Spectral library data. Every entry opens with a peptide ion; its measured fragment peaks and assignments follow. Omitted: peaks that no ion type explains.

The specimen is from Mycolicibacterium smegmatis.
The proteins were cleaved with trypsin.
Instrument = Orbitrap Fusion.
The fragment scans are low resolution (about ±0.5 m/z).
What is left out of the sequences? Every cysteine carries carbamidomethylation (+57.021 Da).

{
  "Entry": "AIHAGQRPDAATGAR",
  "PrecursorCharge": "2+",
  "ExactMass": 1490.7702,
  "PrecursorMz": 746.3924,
  "mz_values": [157.1,175.1,228.1,303.3,304.2,322.2,393.2,475.4,546.3,547.3,578.3,586.2,758.3,946.5,947.6,1082.6,1083.6,1153.6,1154.6,1171.6],
  "intensity_values": [251,646,146,115,125,768,123,119,999,444,134,302,344,551,313,258,141,288,204,97],
  "ann": ["a2 or y1-H2O","y1","y2-H2O","y3","b3-H2O","b3","b4","y5","y6","y6 isotope","b6","y12^2 or b12-H2O^2","y8","b9","b9 isotope","y11-NH3","y11-NH3 isotope","y12-NH3","y12-NH3 isotope","b12-H2O"]
}
Conf.: near certain

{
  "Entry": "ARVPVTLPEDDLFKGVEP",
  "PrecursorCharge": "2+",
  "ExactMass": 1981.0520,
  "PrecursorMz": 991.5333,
  "mz_values": [211.1,228.1,299.1,327.2,523.2,529.4,597.5,709.4,727.5,737.5,738.4,789.5,791.4,820.0,1193.6,1194.6,1453.8],
  "intensity_values": [318,401,342,438,274,324,380,475,296,855,288,306,264,785,999,323,265],
  "ann": ["b2-NH3","b2","a3","b3","b5","y5","b11^2","a7","b13^2","b7","b7 isotope","y7","b14^2","b15^2","b11","b11 isotope","b13"]
}
Conf.: near certain

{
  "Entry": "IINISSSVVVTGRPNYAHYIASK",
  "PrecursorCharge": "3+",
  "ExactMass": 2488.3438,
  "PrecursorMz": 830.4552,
  "mz_values": [129.1,147.1,199.2,227.2,341.2,418.3,581.4,718.5,739.4,760.7,788.8,931.6,975.4,1018.9,1075.4,1132.4],
  "intensity_values": [207,124,917,607,502,202,228,162,150,131,143,263,229,999,189,651],
  "ann": ["y1-H2O","y1","a2","b2","b3","y4","y5","y6","y13^2","b15-H2O^2","y14^2","y17^2","y18^2","y19^2","y20^2","y21^2"]
}
Conf.: near certain